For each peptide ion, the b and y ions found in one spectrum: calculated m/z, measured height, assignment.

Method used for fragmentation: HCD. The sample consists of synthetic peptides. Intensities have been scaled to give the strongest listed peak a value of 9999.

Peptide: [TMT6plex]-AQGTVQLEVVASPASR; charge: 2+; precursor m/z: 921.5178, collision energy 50
175.119 : 7797 <y1>
262.151 : 1100 <y2>
301.207 : 9999 <b1>
333.188 : 400 <y3>
429.266 : 6098 <b2>
430.241 : 2800 <y4>
486.287 : 5000 <b3>
517.273 : 800 <y5>
587.335 : 9599 <b4>
686.403 : 5097 <b5>
786.447 : 1800 <y8>
814.462 : 6401 <b6>
915.489 : 200 <y9>
927.546 : 800 <b7>
1028.573 : 500 <y10>
1056.589 : 800 <b8>

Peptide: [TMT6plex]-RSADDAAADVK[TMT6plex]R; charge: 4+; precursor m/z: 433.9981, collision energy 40
175.119 : 4199 <y1>
193.639 : 1200 <b1^2>
237.155 : 700 <b2^2>
266.692 : 300 <y2^2>
316.226 : 7997 <y3^2>
330.187 : 4899 <b4^2>
373.740 : 900 <y4^2>
387.701 : 9999 <b5^2>
409.258 : 1200 <y5^2>
423.219 : 2700 <b6^2>
444.777 : 1899 <y6^2>
458.738 : 2900 <b7^2>
480.295 : 2900 <y7^2>
494.256 : 1300 <b8^2>
520.291 : 400 <b11^3>
537.809 : 1700 <y8^2>
551.770 : 4699 <b9^2>
595.322 : 700 <y9^2>
659.367 : 400 <b4>
674.357 : 300 <y11^2>
774.394 : 900 <b5>
845.431 : 600 <b6>
916.469 : 600 <b7>
1102.533 : 300 <b9>

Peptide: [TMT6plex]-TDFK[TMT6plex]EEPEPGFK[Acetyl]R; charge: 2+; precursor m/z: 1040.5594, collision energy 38
175.119 : 3300 <y1>
331.218 : 700 <b1>
345.224 : 600 <y2>
446.245 : 4399 <b2>
593.313 : 500 <b3>
604.832 : 700 <b6^2>
646.367 : 9999 <y5>
717.879 : 700 <b8^2>
744.406 : 400 <y10^2>
794.917 : 400 <b10^2>
817.941 : 1800 <y11^2>
872.462 : 5297 <y7>
950.571 : 1200 <b4>
1001.505 : 1300 <y8>
1079.614 : 1400 <b5>
1130.548 : 500 <y9>
1208.656 : 1500 <b6>
1305.709 : 400 <b7>
1434.752 : 1100 <b8>
1634.874 : 500 <y11>

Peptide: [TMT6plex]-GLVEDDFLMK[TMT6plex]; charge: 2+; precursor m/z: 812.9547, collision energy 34
376.276 : 6098 <y1>
400.276 : 6498 <b2>
507.316 : 1800 <y2>
628.387 : 2199 <b4>
743.414 : 7001 <b5>
767.469 : 6498 <y4>
858.441 : 9999 <b6>
882.496 : 5400 <y5>
997.523 : 2700 <y6>
1005.509 : 3200 <b7>
1118.593 : 3200 <b8>

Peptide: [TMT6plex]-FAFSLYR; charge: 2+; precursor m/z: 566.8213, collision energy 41
175.119 : 7201 <y1>
338.182 : 800 <y2>
377.239 : 2900 <b1>
448.276 : 4899 <b2>
451.266 : 700 <y3>
538.298 : 1000 <y4>
595.344 : 6601 <b3>
682.376 : 9999 <b4>
685.367 : 1200 <y5>
756.404 : 2199 <y6>
795.460 : 2099 <b5>

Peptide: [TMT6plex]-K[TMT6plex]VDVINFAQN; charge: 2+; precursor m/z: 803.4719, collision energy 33
133.061 : 200 <y1>
261.119 : 1200 <y2>
332.156 : 300 <y3>
479.225 : 200 <y4>
507.342 : 2500 <b5^2>
564.363 : 9999 <b6^2>
587.428 : 700 <b1>
637.897 : 6498 <b7^2>
673.416 : 5400 <b8^2>
686.497 : 300 <b2>
737.445 : 1999 <b9^2>
801.523 : 1800 <b3>
900.592 : 1100 <b4>
1013.676 : 1000 <b5>
1127.719 : 1400 <b6>
1274.787 : 700 <b7>
1345.824 : 700 <b8>